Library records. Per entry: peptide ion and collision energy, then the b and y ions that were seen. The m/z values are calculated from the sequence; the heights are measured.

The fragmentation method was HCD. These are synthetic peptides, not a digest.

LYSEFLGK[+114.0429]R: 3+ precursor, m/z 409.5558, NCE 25
175.119 9 y1
209.132 1 y2 2+
237.643 3 y3 2+
277.155 12 b2
294.185 4 y4 2+
364.187 2 b3
367.719 13 y5 2+
417.257 19 y2
432.240 4 y6 2+
474.278 100 y3
475.756 15 y7 2+
493.229 5 b4
557.288 13 y8 2+
587.362 42 y4
640.298 9 b5
734.431 41 y5
863.473 11 y6
950.505 6 y7

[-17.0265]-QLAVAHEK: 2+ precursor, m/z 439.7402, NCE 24
147.113 5 y1
225.123 5 b2
276.155 10 y2
292.164 11 y5 2+
296.160 17 b3
327.682 35 y6 2+
384.224 2 y7 2+
395.229 16 b4
413.214 20 y3
484.251 100 y4
583.320 24 y5
603.325 5 b6
654.357 17 y6
732.367 5 b7

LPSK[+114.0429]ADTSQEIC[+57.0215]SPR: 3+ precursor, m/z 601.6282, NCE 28
175.119 7 y1
211.144 6 b2
260.121 5 y4 2+
272.172 10 y2
316.663 12 y5 2+
359.204 26 y3
381.184 5 y6 2+
414.217 7 b7 2+
445.213 4 y7 2+
519.234 100 y4
521.762 13 b9 2+
586.283 23 b10 2+
632.318 69 y5
726.378 11 b6
761.361 64 y6
796.870 6 y13 2+
845.397 18 y14 2+
889.420 19 y7
914.458 17 b8
1042.516 7 b9
1171.559 15 b10

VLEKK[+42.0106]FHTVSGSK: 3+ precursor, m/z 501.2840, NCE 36
147.113 98 y1
213.160 52 b2
234.145 31 y2
291.166 35 y3
378.198 100 y4
462.769 17 b7 2+
477.267 46 y5
516.777 42 y9 2+
578.314 75 y6
580.825 93 y10 2+
640.403 6 b5
645.346 72 y11 2+
701.888 45 y12 2+
715.373 60 y7
862.442 84 y8
1032.547 60 y9

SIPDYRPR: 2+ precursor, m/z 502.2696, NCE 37
175.119 7 y1
201.123 4 b2
272.172 10 y2
296.172 100 y4 2+
353.685 2 y5 2+
402.212 62 y6 2+
458.754 2 y7 2+
591.336 15 y4
706.363 3 y5
803.416 23 y6

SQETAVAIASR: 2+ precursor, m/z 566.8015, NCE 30
175.119 20 y1
216.098 87 b2
262.151 6 y2
333.188 23 y3
345.140 24 b3
446.188 6 b4
446.272 19 y4
517.225 6 b5
517.309 64 y5
616.378 59 y6
687.415 49 y7
788.462 72 y8
917.505 100 y9

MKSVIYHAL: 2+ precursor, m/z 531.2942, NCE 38
132.102 18 y1
203.139 12 y2
260.143 29 b2
280.167 2 b5 2+
340.198 100 y3
347.175 15 b3
430.228 3 b7 2+
446.243 5 b4
465.774 3 y8 2+
503.261 37 y4
559.327 4 b5
616.345 14 y5
715.414 9 y6
722.391 7 b6
802.446 30 y7
930.541 5 y8

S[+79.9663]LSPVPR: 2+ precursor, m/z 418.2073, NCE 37
175.119 54 y1
234.650 16 y4 2+
272.172 97 y2
278.166 2 y5 2+
281.090 15 b2
368.122 2 b3
371.240 33 y3
468.293 100 y4
555.325 43 y5

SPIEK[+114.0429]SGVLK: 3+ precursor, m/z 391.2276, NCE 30
147.113 100 y1
185.092 76 b2
252.163 5 y5 2+
260.197 67 y2
298.176 23 b3
335.182 8 b5 2+
359.265 15 y3
373.232 4 y6 2+
416.287 64 y4
427.219 21 b4
494.295 11 y8 2+
503.319 94 y5
542.822 10 y9 2+
669.357 3 b5
745.457 21 y6
874.499 25 y7
987.583 4 y8

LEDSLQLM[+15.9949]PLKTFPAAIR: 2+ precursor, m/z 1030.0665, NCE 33
175.119 13 y1
243.134 10 b2
288.203 3 y2
358.161 10 b3
359.240 3 y3
445.193 15 b4
527.330 22 y5
557.343 2 y10 2+
558.277 8 b5
630.860 4 y11 2+
674.398 12 y6
686.336 10 b6
751.432 3 y13 2+
775.446 27 y7
799.420 8 b7
807.974 2 y14 2+
851.490 3 y15 2+
903.541 15 y8
909.003 3 y16 2+
1016.625 6 y9
1113.678 100 y10
1260.713 10 y11
1373.797 4 y12
1501.856 4 y13

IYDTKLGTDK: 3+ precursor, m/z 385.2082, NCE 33
147.113 36 y1
262.140 30 y2
277.155 4 b2
331.198 10 y6 2+
363.187 17 y3
381.721 25 y7 2+
392.182 2 b3
420.209 76 y4
439.235 18 y8 2+
520.767 10 y9 2+
533.293 100 y5
621.324 6 b5
661.388 29 y6
762.436 30 y7
877.463 24 y8